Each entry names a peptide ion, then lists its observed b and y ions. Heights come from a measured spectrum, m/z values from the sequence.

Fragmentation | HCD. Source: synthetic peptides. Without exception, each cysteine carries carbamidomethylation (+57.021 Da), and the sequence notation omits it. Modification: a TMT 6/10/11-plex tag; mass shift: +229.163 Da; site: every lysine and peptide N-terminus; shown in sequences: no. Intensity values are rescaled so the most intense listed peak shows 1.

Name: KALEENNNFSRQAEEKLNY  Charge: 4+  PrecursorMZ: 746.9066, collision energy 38
182.081; 0.36 "y1"
294.218; 0.64 "b1^2"
296.124; 0.18 "y2"
329.736; 0.73 "b2^2"
386.278; 0.73 "b3^2"
450.800; 0.91 "b4^2"
515.321; 0.73 "b5^2"
572.342; 0.55 "b6^2"
587.428; 0.27 "b1"
587.993; 0.45 "b11^3"
629.364; 0.91 "b7^2"
654.358; 0.18 "b13^3"
686.385; 1.00 "b8^2"
690.378; 0.18 "y9^2"
697.373; 0.27 "b14^3"
733.894; 0.18 "y10^2"
740.387; 0.18 "b15^3"
759.919; 0.36 "b9^2"
766.466; 0.27 "y4"
803.435; 0.18 "b10^2"
859.473; 0.18 "b16^3"
895.509; 0.27 "y5"
978.492; 0.27 "y14^2"
1024.551; 0.18 "y6"
1043.014; 0.27 "y15^2"
1045.555; 0.18 "b14^2"
1095.588; 0.27 "y7"
1107.535; 0.18 "y16^2"
1110.077; 0.18 "b15^2"
1199.595; 0.09 "y18^2"
1223.647; 0.18 "y8"

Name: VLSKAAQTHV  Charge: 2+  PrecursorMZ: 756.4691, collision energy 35
255.145; 0.75 "y2"
329.239; 0.50 "b1"
356.193; 0.25 "y3"
442.323; 0.23 "b2"
479.328; 0.09 "b5^2"
484.251; 0.05 "y4"
514.847; 0.31 "b6^2"
529.355; 0.10 "b3"
555.289; 0.09 "y5"
578.876; 0.96 "b7^2"
592.353; 0.11 "y9^2"
626.326; 0.09 "y6"
629.400; 1.00 "b8^2"
697.930; 0.97 "b9^2"
886.613; 0.14 "b4"
957.650; 0.16 "b5"
983.584; 0.07 "y7"
1028.687; 0.19 "b6"
1070.616; 0.15 "y8"
1156.745; 0.32 "b7"
1183.700; 0.23 "y9"
1257.793; 0.19 "b8"

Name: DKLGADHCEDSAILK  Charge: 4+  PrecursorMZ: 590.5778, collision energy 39
345.197; 0.05 "b1"
351.731; 0.02 "b2^2"
376.276; 0.41 "y1"
399.233; 0.06 "b7^3"
408.273; 0.02 "b3^2"
436.784; 0.03 "b4^2"
452.576; 0.07 "b8^3"
472.302; 0.05 "b5^2"
489.360; 0.58 "y2"
495.590; 0.07 "b9^3"
496.584; 0.03 "y11^3"
529.816; 1.00 "b6^2"
533.933; 0.16 "b10^3"
562.943; 0.03 "b11^3"
598.345; 0.25 "b7^2"
602.444; 0.19 "y3"
673.481; 0.07 "y4"
678.361; 0.02 "b8^2"
742.882; 0.02 "b9^2"
760.513; 0.06 "y5"
800.396; 0.03 "b10^2"
875.540; 0.04 "y6"
879.430; 0.01 "b12^2"
1004.583; 0.02 "y7"
1058.625; 0.03 "b6"

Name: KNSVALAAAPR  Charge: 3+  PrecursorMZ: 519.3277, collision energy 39
175.119; 0.42 "y1"
272.172; 0.15 "y2"
294.218; 0.13 "b1^2"
343.209; 0.06 "y3"
351.239; 0.13 "b2^2"
394.755; 0.59 "b3^2"
414.246; 0.17 "y4"
444.289; 0.40 "b4^2"
479.808; 0.85 "b5^2"
485.283; 0.29 "y5"
536.350; 0.73 "b6^2"
571.869; 1.00 "b7^2"
598.367; 0.26 "y6"
607.387; 0.61 "b8^2"
642.906; 0.19 "b9^2"
669.404; 0.42 "y7"
691.432; 0.08 "b10^2"
768.473; 0.12 "y8"
855.505; 0.07 "y9"
969.548; 0.13 "y10"

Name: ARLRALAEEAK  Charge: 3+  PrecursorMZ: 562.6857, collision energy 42
224.160; 0.03 "y2^2"
229.158; 0.09 "b2^2"
301.207; 0.11 "b1"
363.750; 0.20 "b4^2"
376.276; 0.69 "y1"
399.269; 0.09 "b5^2"
447.313; 1.00 "y2"
455.811; 0.11 "b6^2"
457.308; 0.16 "b2"
491.330; 0.06 "b7^2"
555.851; 0.37 "b8^2"
558.832; 0.04 "y8^2"
570.393; 0.06 "b3"
576.355; 0.56 "y3"
615.374; 0.12 "y9^2"
620.372; 0.35 "b9^2"
655.891; 0.09 "b10^2"
693.425; 0.08 "y10^2"
705.398; 0.35 "y4"
776.435; 0.36 "y5"
889.519; 0.10 "y6"
960.556; 0.11 "y7"
1310.774; 0.03 "b10"